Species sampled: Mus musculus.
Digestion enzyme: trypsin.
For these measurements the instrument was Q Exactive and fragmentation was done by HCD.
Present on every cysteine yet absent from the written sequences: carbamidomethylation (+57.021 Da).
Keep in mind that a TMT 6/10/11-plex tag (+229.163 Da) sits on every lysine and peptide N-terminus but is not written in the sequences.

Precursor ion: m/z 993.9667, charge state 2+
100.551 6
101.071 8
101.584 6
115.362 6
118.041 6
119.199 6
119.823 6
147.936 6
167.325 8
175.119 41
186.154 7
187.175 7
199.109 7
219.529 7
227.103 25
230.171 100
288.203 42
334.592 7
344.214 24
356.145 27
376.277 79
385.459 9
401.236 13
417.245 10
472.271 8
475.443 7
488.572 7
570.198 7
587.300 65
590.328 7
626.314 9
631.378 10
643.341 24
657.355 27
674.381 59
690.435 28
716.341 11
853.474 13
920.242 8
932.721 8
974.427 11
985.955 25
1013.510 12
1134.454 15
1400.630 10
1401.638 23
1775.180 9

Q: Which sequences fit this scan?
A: NGADEEECPLPEEIR
Est. probability: 0.99

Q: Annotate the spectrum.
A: 175.119 [y1] | 288.203 [y2] | 417.245 [y3] | 643.341 [y5] | 853.474 [y7] | 1013.510 [y8] | 1400.630 [y11] | 344.214 [b1] | 401.236 [b2] | 472.271 [b3] | 587.300 [b4] | 716.341 [b5] | 974.427 [b7] | 1134.454 [b8] | 626.314 [y5-NH3] | 356.145 [int. PEE] | 230.171 [whole tag]

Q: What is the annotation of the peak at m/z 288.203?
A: The signal at m/z 288.203 is annotated y2: the last 2 residues (IR), charge 1+.

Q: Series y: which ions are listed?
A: y1, y2, y3, y5, y7, y8 and y11.